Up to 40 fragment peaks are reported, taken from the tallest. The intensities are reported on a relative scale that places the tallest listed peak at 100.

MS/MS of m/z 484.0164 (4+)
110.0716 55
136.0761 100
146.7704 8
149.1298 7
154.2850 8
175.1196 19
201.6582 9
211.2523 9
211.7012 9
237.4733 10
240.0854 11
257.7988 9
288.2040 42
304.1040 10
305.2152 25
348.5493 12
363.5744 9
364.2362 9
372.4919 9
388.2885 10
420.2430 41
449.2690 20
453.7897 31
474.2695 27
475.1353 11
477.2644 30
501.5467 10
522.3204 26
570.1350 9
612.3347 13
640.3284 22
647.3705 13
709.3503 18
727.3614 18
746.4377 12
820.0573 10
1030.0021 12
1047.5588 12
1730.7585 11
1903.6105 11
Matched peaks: y1 175.1196 | y2 288.2040 | y4 474.2695 | y5^2+ 453.7897 | y6^2+ 522.3204 | y6^3+ 348.5493 | y8^2+ 647.3705 | b1 420.2430 | b2 477.2644 | b3 640.3284 | b4 727.3614 | b4-H2O 709.3503 | a2 449.2690 | a3 612.3347 | Imm-H 110.0716 | Imm-Y 136.0761 | whole tag 305.2152
Leading candidate: [TMTpro]-N[Deamidated]GYSYHK[TMTpro]GELR (confidence 99%)
Formula: C74[13C]14H135N19[15N]4O25
Calculated mass: 1932.0351 Da
Error: +0.7 ppm
Matched intensity: 69%
Backbone bonds with an ion: 9 of 10
Protein: Contactin-1 (Cntn1, P12960)
Location: 367-377
Organism: Mus musculus
Measured neutral mass: 1932.036 Da
Order not fixed by the main ion series: G8-E9

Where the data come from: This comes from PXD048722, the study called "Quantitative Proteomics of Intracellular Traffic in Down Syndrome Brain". The sample under study is from Mus musculus. The sample: strain: Ts65Dn x B6C3F1 offspring; material: cerebral cortex synaptic fraction; extract: Triton-insoluble synaptic fraction. Protease: trypsin. Tandem mass spectra were obtained on Orbitrap Fusion.